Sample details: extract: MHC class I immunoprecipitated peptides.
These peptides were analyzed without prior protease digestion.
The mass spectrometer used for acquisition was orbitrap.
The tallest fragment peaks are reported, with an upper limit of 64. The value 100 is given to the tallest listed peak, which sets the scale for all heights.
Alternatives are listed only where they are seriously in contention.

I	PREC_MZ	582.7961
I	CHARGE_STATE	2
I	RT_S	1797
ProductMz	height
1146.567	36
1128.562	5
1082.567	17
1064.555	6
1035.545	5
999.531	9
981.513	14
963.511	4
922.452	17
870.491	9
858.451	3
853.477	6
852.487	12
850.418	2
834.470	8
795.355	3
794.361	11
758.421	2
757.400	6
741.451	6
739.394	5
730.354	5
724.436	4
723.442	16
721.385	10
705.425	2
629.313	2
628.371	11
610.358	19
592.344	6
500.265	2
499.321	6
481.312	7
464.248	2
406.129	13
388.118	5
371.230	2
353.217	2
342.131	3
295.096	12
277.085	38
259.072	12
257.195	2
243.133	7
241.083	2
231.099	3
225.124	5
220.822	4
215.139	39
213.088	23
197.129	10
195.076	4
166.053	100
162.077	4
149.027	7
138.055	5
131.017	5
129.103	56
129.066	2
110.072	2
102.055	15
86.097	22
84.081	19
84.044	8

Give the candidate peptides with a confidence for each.
#1 ELKKEIEEM(ox)	0.99

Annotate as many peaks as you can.
166.053  y1
215.139  a2
277.085  y2-H2O
86.097  immonium L/I
610.358  b5-H2O
84.081  immonium K-NH3
922.452  y7
723.442  b6-H2O
102.055  a1
981.513  b8-H2O
406.129  y3-H2O
852.487  b7-H2O
295.096  y2
794.361  y6
628.371  b5
999.531  b8
870.491  b7
84.044  immonium E-H2O
481.312  b4-H2O
243.133  b2
499.321  b4
853.477  b7-NH3
741.451  b6
225.124  b2-H2O
1035.545  y8
724.436  b6-NH3
231.099  y2-CH4SO
858.451  y7-CH4SO
371.230  b3
500.265  b8^2
353.217  b3-H2O
257.195  internal KK

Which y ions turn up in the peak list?
y1, y2, y6, y7 and y8.

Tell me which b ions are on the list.
b2, b3, b4, b5, b6, b7 and b8.

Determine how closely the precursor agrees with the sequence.
Expected m/z 582.7945; deviation +2.8 ppm.